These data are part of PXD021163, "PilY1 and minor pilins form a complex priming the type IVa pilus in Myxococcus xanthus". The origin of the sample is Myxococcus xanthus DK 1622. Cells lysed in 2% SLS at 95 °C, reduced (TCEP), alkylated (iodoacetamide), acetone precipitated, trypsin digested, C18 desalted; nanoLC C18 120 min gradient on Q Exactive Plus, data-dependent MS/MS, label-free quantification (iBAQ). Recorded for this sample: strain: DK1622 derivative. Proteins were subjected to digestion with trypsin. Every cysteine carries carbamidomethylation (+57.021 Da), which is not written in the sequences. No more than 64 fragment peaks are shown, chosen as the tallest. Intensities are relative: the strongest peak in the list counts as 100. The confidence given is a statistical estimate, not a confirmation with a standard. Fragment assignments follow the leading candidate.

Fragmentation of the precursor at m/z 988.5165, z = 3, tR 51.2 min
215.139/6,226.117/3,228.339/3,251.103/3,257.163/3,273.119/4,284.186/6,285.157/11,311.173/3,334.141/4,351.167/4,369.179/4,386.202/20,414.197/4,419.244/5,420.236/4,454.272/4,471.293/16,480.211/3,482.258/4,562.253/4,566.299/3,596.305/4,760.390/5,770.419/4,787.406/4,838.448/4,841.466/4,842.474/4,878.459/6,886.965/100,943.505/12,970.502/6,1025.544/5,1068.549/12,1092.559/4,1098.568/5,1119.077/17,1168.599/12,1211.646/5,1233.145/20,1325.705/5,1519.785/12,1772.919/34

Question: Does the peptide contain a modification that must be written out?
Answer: Negative.

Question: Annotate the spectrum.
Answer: y3 +MIR 419.244, y7 841.466, y8 +E 970.502, y9 +Q 1098.568, y10 +L 1211.646, y11 +N 1325.705, y13 +GH 1519.785, y13^2 760.390, y15^2 +GV 838.448, y16 +P 1772.919, y16^2 886.965, y17^2 +I 943.505, y19^2 +SY 1068.549, y20^2 +T 1119.077, y21^2 +V 1168.599, y22^2 +E 1233.145, b2 +LT 215.139, b4 +NG 386.202, y16-NH3^2 878.459, b3-H2O 311.173, b4-NH3 369.179, b5-NH3 482.258, internal SY 251.103, internal TNG 273.119, internal NGI 285.157, internal NGIE 414.197, y7 iso1 842.474

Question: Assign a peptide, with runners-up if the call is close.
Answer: {"LTNGIEVTSYIPGVGHNLQEHSVVMIR": "confident"}